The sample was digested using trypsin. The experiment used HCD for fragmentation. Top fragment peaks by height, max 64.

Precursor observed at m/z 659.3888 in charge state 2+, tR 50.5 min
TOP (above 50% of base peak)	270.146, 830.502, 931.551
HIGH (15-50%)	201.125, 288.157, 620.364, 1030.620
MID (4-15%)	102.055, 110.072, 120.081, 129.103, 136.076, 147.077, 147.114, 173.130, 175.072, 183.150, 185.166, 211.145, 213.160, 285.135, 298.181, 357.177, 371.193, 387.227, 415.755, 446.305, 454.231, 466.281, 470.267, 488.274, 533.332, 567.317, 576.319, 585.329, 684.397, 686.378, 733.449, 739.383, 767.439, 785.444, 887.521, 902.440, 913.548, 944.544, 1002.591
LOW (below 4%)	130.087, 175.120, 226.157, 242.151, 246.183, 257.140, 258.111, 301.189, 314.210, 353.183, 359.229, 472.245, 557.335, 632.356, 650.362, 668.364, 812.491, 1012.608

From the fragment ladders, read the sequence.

Precursor m/z 659.3888, charge 2+, neutral mass 1316.763 Da.

In the y series, reading runs from the C-terminus and begins at water plus a proton (19.018):
y1 147.114: +128.096 = K
y2 246.183: +99.069 = V
y4 446.305: +200.122 = possibly L/I + S, or T + V
y5 533.332: +87.027 = S
y6 620.364: +87.032 = S
y7 733.449: +113.085 = L/I
y8 830.502: +97.053 = P
y9 931.551: +101.049 = T
y10 1030.620: +99.069 = V
Spacing between the final y ion and MH+: 287.15 = possibly M + R

b ladder (N-terminus first), start = proton (1.007):
b2 175.072: +174.065 = possibly A + C, or S + S
b3 288.157: +113.085 = L/I
b4 387.227: +99.070 = V
b5 488.274: +101.047 = T
b6 585.329: +97.055 = P
b8 785.444: +200.115 = possibly L/I + S, or T + V

Together the steps give [gap 174.065]LVTPLSS[gap 200.122]VK, with each open stretch written as its mass. Each L may be isoleucine.

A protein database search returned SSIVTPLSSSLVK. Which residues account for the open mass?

The gap of 174.065 is SS, calculated 174.064.
The gap of 200.122 is SL, calculated 200.116.
The peptide's calculated mass is 1316.755 Da.

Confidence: 99%
Peak assignments: y1-H2O (129.103), y1-NH3 (130.087), a2 (147.077), y1 (147.114), int SI-CO (173.130), b2 (175.072), int PL-CO (183.150), int IV-CO (185.166), int SI (201.125), int PL (211.145), int IV (213.160), y2 (246.183), b3-H2O (270.146), b3 (288.157), int VTP (298.181), int IVT (314.210), a4 (359.229), b4 (387.227), y8 2+ (415.755), y4 (446.305), y9 2+ (466.281), b5-H2O (470.267), int PLSSS (472.245), b5 (488.274), y5 (533.332), a6 (557.335), b6-H2O (567.317), b6 (585.329), y6 (620.364), y7 (733.449), b8-H2O (767.439), b8 (785.444), y8-H2O (812.491), y8 (830.502), y9-H2O (913.548), y9 (931.551), y10-H2O (1012.608), y10 (1030.620)